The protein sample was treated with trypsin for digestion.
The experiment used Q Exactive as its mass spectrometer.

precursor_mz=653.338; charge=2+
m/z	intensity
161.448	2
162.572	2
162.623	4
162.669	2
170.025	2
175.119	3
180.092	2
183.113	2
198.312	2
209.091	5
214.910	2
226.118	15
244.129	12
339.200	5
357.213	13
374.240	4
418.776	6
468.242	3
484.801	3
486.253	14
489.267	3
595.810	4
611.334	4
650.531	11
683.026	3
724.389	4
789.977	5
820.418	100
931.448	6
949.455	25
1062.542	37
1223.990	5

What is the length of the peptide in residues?
Residue count: 11.

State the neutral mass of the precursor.
Computed: 1304.661 Da. Method: (m/z − 1.00728) × 2.

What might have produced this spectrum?
* DKLEPYADNLK (prob. 0.99)

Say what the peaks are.
226.118 -> b(2)-H2O+ | 244.129 -> b(2)+ | 339.200 -> b(3)-H2O+ | 357.213 -> b(3)+ | 374.240 -> y(3)+ | 468.242 -> b(4)-H2O+ | 486.253 -> b(4)+ | 489.267 -> y(4)+ | 820.418 -> y(7)+ | 931.448 -> y(8)-H2O+ | 949.455 -> y(8)+ | 1062.542 -> y(9)+